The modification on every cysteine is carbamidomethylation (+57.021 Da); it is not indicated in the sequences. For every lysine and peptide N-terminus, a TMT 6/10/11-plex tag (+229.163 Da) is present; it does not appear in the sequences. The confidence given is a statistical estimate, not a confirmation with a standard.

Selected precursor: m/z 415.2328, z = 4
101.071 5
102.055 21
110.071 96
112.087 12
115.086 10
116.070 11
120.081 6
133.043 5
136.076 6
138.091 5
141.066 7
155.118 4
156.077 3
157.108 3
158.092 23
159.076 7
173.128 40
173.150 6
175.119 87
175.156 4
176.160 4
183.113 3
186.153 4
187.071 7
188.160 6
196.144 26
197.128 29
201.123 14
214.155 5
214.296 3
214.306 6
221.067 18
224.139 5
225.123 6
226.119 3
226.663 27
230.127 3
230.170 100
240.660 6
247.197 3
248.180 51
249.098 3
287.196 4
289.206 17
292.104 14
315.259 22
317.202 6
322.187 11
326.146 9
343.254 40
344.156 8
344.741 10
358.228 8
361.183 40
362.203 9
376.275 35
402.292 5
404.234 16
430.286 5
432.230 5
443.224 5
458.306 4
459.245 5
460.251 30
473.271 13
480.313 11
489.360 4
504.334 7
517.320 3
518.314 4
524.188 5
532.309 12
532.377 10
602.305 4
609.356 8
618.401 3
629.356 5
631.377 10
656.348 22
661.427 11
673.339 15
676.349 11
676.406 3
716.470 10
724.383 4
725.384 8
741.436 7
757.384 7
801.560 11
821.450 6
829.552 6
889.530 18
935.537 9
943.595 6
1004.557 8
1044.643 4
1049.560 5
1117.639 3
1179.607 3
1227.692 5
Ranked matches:
1) LHEDLCEKR: firm
PTMs: only the fixed ones
Molecular formula: C65[13C]8H122N18[15N]2O21S
Explained intensity: 36%
Backbone bonds with an ion: 7 of 8
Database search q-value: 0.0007
From protein: Leucine-rich repeat-containing protein 47 (LRRC47, Q8N1G4)
Neutral mass: 1656.902 Da
Residues whose order the peaks leave open: C6-E7
Fragment assignments: 102.055 immonium E; 110.071 immonium H; 112.087 immonium R-NH3; 133.043 immonium C(cam); 157.108 y1-H2O+; 158.092 y1-NH3+; 175.119 y1+; 230.170 whole tag; 240.660 b2++; 315.259 a1+; 343.254 b1+; 480.313 b2+; 532.377 y2+; 609.356 b3+; 724.383 b4+; 821.450 y4+; 1049.560 y6+

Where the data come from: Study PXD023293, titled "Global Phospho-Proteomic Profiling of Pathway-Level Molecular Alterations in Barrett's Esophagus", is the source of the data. The biological material was derived from Homo sapiens. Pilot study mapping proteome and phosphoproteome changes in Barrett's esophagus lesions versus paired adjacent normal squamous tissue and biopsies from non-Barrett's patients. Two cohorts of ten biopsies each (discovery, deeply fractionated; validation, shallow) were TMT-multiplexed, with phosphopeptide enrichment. The enzyme used for digestion was trypsin. Instrument | Q Exactive HF-X. Processing: isotope clusters collapsed and converted to charge 1; other peaks left as measured.